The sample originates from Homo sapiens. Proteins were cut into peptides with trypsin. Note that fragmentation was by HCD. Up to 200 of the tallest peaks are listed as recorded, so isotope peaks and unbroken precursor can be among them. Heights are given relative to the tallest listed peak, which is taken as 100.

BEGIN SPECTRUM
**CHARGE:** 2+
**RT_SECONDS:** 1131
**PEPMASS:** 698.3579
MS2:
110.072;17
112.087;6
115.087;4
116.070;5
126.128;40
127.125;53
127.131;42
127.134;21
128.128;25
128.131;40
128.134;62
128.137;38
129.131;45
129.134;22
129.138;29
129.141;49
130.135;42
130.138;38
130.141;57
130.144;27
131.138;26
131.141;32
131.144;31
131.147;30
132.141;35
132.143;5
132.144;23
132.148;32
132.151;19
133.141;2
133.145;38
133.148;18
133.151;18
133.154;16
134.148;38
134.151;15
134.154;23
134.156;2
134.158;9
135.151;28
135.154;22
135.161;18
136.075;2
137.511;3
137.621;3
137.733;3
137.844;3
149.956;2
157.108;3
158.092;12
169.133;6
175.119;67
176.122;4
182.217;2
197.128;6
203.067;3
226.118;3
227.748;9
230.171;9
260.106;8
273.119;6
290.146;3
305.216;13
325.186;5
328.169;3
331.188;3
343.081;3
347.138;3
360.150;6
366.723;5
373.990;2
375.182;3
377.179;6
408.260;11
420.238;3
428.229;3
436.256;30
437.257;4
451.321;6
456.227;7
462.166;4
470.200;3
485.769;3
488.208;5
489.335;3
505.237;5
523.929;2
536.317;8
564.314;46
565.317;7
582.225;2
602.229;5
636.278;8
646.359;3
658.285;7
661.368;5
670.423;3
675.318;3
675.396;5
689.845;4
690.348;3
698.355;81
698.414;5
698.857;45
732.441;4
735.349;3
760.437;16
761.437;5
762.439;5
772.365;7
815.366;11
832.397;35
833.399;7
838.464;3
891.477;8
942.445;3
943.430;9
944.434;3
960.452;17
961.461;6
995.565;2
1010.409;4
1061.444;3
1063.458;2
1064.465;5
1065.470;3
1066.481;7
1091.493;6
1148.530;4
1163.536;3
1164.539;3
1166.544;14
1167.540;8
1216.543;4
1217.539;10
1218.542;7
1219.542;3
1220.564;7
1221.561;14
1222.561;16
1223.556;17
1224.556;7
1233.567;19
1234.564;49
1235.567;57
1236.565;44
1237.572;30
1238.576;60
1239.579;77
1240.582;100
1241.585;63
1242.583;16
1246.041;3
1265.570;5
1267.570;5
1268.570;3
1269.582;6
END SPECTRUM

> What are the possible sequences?
(tmtpro)-MQPVMQSDR, probability 99%

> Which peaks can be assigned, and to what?
112.087 → imm(R-NH3)
126.128 → reporter
127.125 → reporter
127.131 → reporter
127.134 → reporter
128.128 → reporter
128.131 → reporter
128.134 → reporter
128.137 → reporter
129.131 → reporter
129.134 → reporter
129.138 → reporter
129.141 → reporter
130.135 → reporter
130.138 → reporter
130.141 → reporter
130.144 → reporter
131.138 → reporter
131.141 → reporter
131.144 → reporter
131.147 → reporter
132.141 → reporter
132.143 → reporter
132.144 → reporter
132.148 → reporter
132.151 → reporter
133.141 → reporter
133.145 → reporter
133.148 → reporter
133.151 → reporter
133.154 → reporter
134.148 → reporter
134.151 → reporter
134.154 → reporter
134.156 → reporter
134.158 → reporter
135.151 → reporter
135.154 → reporter
135.161 → reporter
157.108 → y1-H2O
158.092 → y1-NH3
175.119 → y1
176.122 → y1 13C
273.119 → y2-NH3
290.146 → y2
305.216 → tag ion
325.186 → QPV internal
328.169 → PVM internal
347.138 → MQS internal
360.150 → y3-NH3
377.179 → y3
408.260 → a1
436.256 → b1
437.257 → b1 13C
456.227 → QPVM internal
462.166 → MQSD internal
488.208 → y4-NH3
505.237 → y4
536.317 → a2
564.314 → b2
565.317 → b2 13C
636.278 → y5
658.285 → PVMQSD internal
661.368 → b3
689.845 → prec-NH3++
690.348 → prec-NH3++ 13C
698.355 → prec++
698.857 → prec++ 13C
732.441 → a4
735.349 → y6
760.437 → b4
761.437 → b4 13C
762.439 → b4 13C2
815.366 → y7-NH3
832.397 → y7
833.399 → y7 13C
891.477 → b5
942.445 → y8-H2O
943.430 → y8-NH3
944.434 → y8-NH3 13C
960.452 → y8
961.461 → y8 13C